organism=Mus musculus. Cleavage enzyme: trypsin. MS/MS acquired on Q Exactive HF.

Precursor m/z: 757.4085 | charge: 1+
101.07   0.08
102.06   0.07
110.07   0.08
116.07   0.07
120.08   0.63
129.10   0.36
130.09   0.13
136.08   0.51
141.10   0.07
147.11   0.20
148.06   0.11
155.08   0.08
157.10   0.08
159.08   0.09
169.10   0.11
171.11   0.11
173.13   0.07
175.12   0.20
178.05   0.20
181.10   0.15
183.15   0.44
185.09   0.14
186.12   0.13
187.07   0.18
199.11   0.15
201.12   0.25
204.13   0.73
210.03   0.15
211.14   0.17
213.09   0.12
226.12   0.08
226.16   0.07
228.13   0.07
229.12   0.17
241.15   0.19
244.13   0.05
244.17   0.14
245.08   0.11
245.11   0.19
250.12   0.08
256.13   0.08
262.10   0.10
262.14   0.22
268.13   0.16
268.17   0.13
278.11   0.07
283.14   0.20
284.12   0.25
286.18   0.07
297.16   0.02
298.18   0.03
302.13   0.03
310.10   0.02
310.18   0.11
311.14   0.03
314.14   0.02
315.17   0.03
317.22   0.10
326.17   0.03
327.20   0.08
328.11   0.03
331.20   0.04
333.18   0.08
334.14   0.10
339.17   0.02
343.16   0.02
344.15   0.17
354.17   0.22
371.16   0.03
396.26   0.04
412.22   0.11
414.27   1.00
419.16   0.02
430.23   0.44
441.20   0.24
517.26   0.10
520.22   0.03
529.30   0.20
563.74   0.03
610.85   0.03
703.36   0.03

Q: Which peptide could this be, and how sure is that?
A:
1) DLDPIGK, 0.99

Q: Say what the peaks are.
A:
ion	m/z
y1-H2O	129.10
y1	147.11
y2-H2O	186.12
a2	201.12
y2	204.13
b2	229.12
int. PIG	268.17
y3	317.22
int. LDP	326.17
b3	344.15
y4-H2O	396.26
y4	414.27
b4	441.20
y5	529.30

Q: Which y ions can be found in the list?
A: y1, y2, y3, y4 and y5.

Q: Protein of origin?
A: Programmed cell death 6-interacting protein (Pdcd6ip, Q9WU78), residues 328 to 334.

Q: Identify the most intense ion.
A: m/z 414.27 is due to y4, that is, the last 4 residues (PIGK), charge 1+.

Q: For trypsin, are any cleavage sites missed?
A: Missed cleavages: none.